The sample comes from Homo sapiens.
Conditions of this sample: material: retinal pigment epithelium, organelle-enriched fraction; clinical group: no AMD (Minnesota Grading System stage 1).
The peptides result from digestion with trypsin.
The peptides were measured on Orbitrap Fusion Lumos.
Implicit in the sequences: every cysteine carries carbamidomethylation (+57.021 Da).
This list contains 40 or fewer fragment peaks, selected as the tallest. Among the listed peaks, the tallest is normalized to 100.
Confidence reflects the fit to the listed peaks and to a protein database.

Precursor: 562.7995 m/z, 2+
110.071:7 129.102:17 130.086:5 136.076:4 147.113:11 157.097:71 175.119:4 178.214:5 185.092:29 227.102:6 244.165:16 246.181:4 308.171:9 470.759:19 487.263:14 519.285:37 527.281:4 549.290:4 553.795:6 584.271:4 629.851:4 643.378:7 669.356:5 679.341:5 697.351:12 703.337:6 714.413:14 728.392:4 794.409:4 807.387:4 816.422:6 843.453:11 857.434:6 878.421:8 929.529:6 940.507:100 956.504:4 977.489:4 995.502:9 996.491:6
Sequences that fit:
#1 SPPEAGTQLPK: confident, 99%
Monoisotopic mass: 1123.5873 Da
Precursor error: -2.6 ppm
Intensity explained: 71%
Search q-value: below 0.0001
Residues whose order the peaks leave open: G6-L9
Matched peaks:
y9	940.507
a2	157.097
y10^2	519.285
b2	185.092
y9^2	470.759
y1-18	129.102
y2	244.165
y7	714.413
y1	147.113
y8	843.453
y6	643.378
internal PE	227.102
parent-18^2	553.795
y1-17	130.086
internal PEAGTQ	584.271
Probable second peptide in the scan: KGTDELYAVK/2 at m/z 562.30, with y2 246.181, b7 807.387, b8 878.421, b9 977.489, y9 995.502